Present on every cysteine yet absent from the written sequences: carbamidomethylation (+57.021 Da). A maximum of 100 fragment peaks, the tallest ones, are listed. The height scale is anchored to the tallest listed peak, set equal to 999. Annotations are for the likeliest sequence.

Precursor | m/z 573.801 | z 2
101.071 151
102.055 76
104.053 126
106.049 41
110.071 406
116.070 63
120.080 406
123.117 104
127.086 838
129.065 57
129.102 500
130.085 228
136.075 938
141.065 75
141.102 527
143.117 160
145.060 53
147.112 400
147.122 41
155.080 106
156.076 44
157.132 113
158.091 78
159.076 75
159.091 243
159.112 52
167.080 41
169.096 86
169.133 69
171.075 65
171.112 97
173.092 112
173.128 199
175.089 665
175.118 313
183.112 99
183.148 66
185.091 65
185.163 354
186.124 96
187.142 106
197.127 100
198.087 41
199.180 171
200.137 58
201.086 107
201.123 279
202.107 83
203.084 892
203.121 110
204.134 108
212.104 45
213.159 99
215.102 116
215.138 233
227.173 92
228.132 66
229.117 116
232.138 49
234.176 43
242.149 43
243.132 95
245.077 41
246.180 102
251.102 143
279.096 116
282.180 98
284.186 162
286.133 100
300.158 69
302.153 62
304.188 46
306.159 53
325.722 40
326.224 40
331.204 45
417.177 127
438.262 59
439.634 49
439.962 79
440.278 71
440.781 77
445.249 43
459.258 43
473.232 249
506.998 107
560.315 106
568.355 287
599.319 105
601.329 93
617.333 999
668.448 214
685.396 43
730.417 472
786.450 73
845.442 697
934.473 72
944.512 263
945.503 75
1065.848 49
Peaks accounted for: 175.12 -> y_1 +R | 232.14 -> y_2 +G | 331.20 -> y_3 +V | 560.32 -> y_5 +TQ | 617.33 -> y_6 +G | 730.42 -> y_7 +I | 845.44 -> y_8 +D | 944.51 -> y_9 +V | 203.08 -> b_2 +AM | 302.15 -> b_3 +V | 417.18 -> b_4 +D | 158.09 -> y_1-NH3 | 599.32 -> y_6-H2O | 175.09 -> a_2 | 101.07 -> imm. Q | 104.05 -> imm. M
Matches:
1. AMVDIGTQVGR: almost certain
Chemical formula: C47H83N15O16S; Theoretical neutral mass: 1145.5863 Da; Observed mass: 1145.587 Da; Residues whose order the peaks leave open: A1-M2, T7-Q8

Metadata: The proteins underwent trypsin digestion. MS/MS acquired on Q Exactive. These are deconvoluted peaks, so an ion of higher charge, the precursor included, can appear at its 1+ m/z.